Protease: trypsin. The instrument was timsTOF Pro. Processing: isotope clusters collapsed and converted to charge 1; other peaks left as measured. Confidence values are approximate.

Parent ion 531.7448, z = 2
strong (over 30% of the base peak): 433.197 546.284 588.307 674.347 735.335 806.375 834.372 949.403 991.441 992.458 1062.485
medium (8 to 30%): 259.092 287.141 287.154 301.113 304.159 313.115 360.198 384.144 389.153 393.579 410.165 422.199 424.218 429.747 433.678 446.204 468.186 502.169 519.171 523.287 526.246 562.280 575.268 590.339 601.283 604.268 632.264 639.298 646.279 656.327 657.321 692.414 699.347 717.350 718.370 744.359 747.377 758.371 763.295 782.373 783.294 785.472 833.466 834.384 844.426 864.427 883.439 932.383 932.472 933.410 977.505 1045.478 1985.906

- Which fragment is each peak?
  304.16 is y2 +ER, 433.20 is y3 +E, 546.28 is y4 +L, 674.35 is y5 +Q, 834.37 is y6 +C(cam), 949.40 is y7 +D, 389.15 is b3 +LDC(cam), 656.33 is y5-H2O, 657.32 is y5-NH3, 932.38 is y7-NH3, 1062.49 is precursor

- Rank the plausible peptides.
  LDC(cam)QLEER (confidence 0.99)